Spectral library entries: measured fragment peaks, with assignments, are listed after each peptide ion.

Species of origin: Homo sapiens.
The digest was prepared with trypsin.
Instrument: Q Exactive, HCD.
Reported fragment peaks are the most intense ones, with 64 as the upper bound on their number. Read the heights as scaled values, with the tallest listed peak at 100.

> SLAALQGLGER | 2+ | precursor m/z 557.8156
    173.129	100 = a2
    914.507	78 = y9
    201.124	66 = b2
    531.290	62 = y5
    659.349	60 = y6
    772.432	57 = y7
    272.161	55 = b3
    843.470	53 = y8
    175.119	20 = y1
    343.199	19 = b4
    642.325	17 = y6-NH3
    361.184	14 = y3
    261.091	13
    896.486	12
    129.103	10
    325.189	8 = b4-H2O
    242.151	8 = int. LQ
    641.339	8 = y6-H2O
    254.150	7 = b3-H2O
    159.092	6
    256.167	6 = int. LAA
    136.076	6
    686.353	6
    374.175	6
    514.263	6 = y5-NH3
    211.145	6
    183.150	6
    185.129	5 = int. LA
    474.270	5 = y4
    187.072	5 = int. GE
    344.157	5 = y3-NH3
    147.113	5
    472.255	5
    157.134	5 = int. LA-CO
    651.300	5
    448.746	5
    538.226	5
    130.087	5
    185.092	4
    258.144	4
    587.277	4
    183.056	4
    140.071	4
    227.140	4
    130.066	4
    833.384	4
    158.093	4 = y1-NH3
    143.082	4 = int. AA
    386.721	4 = y7++
    233.096	4
    474.225	4
    315.204	4 = a4
    326.146	4
    327.130	4
    456.284	3 = b5
    199.181	3
    132.081	3
    299.172	3 = int. LQG
    185.166	3
    143.118	3
    213.088	3
    625.288	3
    187.088	3
    799.431	3
How sure: confident

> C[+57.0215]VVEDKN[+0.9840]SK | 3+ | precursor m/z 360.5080
    232.113	100 = a2
    234.146	67 = y2
    215.086	64
    129.103	55 = y1-H2O
    721.339	44 = y6
    592.296	30 = y5
    260.108	25 = b2
    470.190	25
    349.173	24 = y3
    587.270	24
    201.124	22 = int. VE-CO
    133.044	22 = a1
    410.708	21 = y7++
    147.114	20 = y1
    352.168	18 = y6-H2O++
    171.150	18 = int. VV-CO
    703.329	17 = y6-H2O
    477.270	15 = y4
    488.201	15 = int. EDKN[+0.9840]
    226.120	14
    130.087	14 = y1-NH3
    244.130	14 = int. DK
    187.091	13
    229.119	13 = int. VE
    203.104	11
    216.135	11 = y2-H2O
    214.102	11
    820.408	10 = y7
    141.103	9
    296.652	8 = y5++
    175.120	8
    593.307	8
    199.109	7
    169.098	7
    161.039	7
    144.012	7
    569.258	6
    331.161	6 = y3-H2O
    574.287	6 = y5-H2O
    191.086	6
    199.145	6 = int. VV
    452.180	6
    503.286	5
    230.625	5 = y4-NH3++
    242.097	5 = b2-H2O
    337.152	5
    575.222	5
    341.149	5
    376.221	5
    404.216	5
    686.332	5
    557.218	5
    344.147	4 = int. VED
    209.093	4
    170.064	4
    243.080	4
    460.245	4 = y8++
    185.166	4
    464.202	4
    303.179	4
    234.112	4
    414.681	4 = b7-H2O++
    355.165	4
    692.311	4
How sure: confident

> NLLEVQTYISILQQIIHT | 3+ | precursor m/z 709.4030
    200.140	100 = a2
    257.126	80 = y2
    228.135	61 = b2
    136.076	60 = imm Y
    370.210	56 = y3
    852.497	53 = y7
    1052.614	48 = y9
    483.294	44 = y4
    341.219	43 = b3
    239.115	35 = y2-H2O
    739.412	34 = y6
    722.389	33 = y6-NH3
    470.262	30 = b4
    798.436	26 = b7
    611.352	26 = y5
    183.114	26 = int. IS-H2O
    243.134	21 = int. LE
    242.151	20 = y4++
    352.199	20 = y3-H2O
    201.124	18 = int. IS
    569.331	17 = b5
    780.428	17 = b7-H2O
    173.129	17 = int. IS-CO
    721.400	16 = y6-H2O
    594.331	15 = y5-NH3
    251.152	15 = int. IH
    1165.699	15 = y10
    781.417	14 = b7-NH3
    155.118	14
    965.579	14 = y8
    353.181	13
    961.502	12 = b8
    593.350	11
    716.361	11
    1143.612	10 = b10-H2O
    943.490	10 = b8-H2O
    553.303	10
    697.389	10 = b6
    465.285	10 = y4-H2O
    683.413	9
    282.182	9
    704.378	9
    440.216	9
    596.378	8
    212.104	8
    1035.598	8
    552.308	8 = b5-NH3
    571.314	8
    390.718	8
    1429.793	8
    1328.753	8 = y11
    346.180	8
    733.439	8
    422.206	8
    364.236	7 = int. IIH
    575.273	7
    237.124	7
    1034.608	7 = y9-H2O
    834.482	7 = y7-H2O
    916.483	7
    933.554	7
    355.235	7 = int. ILQ
    357.180	7 = int. EVQ
    329.184	7 = int. VQT
How sure: confident

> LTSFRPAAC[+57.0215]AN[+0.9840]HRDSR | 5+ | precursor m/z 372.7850
    335.673	100 = y5++
    262.152	56 = y2
    409.195	20 = int. N[+0.9840]HR
    976.432	13
    889.400	11
    549.260	10 = y14+++
    520.249	10 = y13+++
    327.160	8 = y5-NH3++
    207.113	8
    428.705	8 = y7++
    514.242	8
    393.186	8 = y6++
    187.145	7 = a2
    161.092	7 = int. TS-CO
    142.123	6
    287.151	6
    559.300	6
    630.338	6
    391.212	6 = int. SFR
    175.120	6 = y1
    543.589	5
    628.283	5 = y11++
    508.721	5 = y8++
    133.043	5 = imm C(cam)
    377.178	4 = y3
    215.139	4 = b2
    602.343	4
    543.248	4
    152.108	3
    692.812	3
    531.305	3
    742.331	3
    384.181	3 = y6-H2O++
    649.296	3
    670.337	3 = y5
    143.082	3 = int. AA
    326.668	3 = y5-H2O++
    619.277	3 = y11-H2O++
    516.253	3 = y4-NH3
    304.177	2 = int. FR
    544.239	2 = y9++
    245.125	2 = y2-NH3
    318.647	2
    384.675	2 = y6-NH3++
    277.142	2
    586.231	2 = int. PAAC[+57.0215]AN[+0.9840]
    294.167	2 = b5-H2O++
    356.071	2
    392.168	2
    471.559	2 = y12+++ 13C
    125.108	2
    189.088	2 = int. TS
    524.221	2 = int. N[+0.9840]HRD
    647.362	2
    337.211	2
    684.302	2
    305.657	2
    266.156	2
    595.258	2
    644.384	2
    471.227	2 = y12+++
    357.067	2
    158.093	2 = y1-NH3
    370.184	2
How sure: confident

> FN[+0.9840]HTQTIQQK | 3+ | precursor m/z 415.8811
    386.204	100 = y3-NH3
    406.220	93
    385.221	73 = y3-H2O
    414.273	64
    253.094	60
    129.103	58 = y1-H2O
    147.113	57 = y1
    630.351	42
    258.146	39 = y2-NH3
    130.087	35 = y1-NH3
    516.316	34 = y4
    239.115	33
    155.082	33
    400.162	32 = b3
    403.231	31 = y3
    455.191	27
    712.304	24 = b6-H2O
    617.363	21 = y5
    275.173	19 = y2
    730.314	19 = b6
    257.126	18
    259.623	17
    501.211	17 = b4
    257.162	17 = y2-H2O
    540.778	16 = y9-H2O++
    336.131	15 = int. N[+0.9840]HT-H2O
    629.271	15 = b5
    532.266	14
    343.153	13
    456.188	13
    543.313	13
    483.201	13 = b4-H2O
    369.176	13
    354.141	13 = int. N[+0.9840]HT
    240.098	13
    701.384	13
    240.137	12
    368.195	12
    846.463	12 = y7
    187.145	12
    390.687	12
    183.078	11
    518.238	11
    182.093	11
    357.251	11
    637.331	11
    371.166	10
    399.203	10
    382.148	10 = b3-H2O
    154.098	10
    172.109	10
    129.066	10
    665.326	10
    611.254	10 = b5-H2O
    217.081	10
    189.088	9
    695.280	9
    242.151	9
    728.396	8 = y6-NH3
    236.068	8
    362.188	8
    156.078	8
    211.120	8
    186.092	8
How sure: fairly confident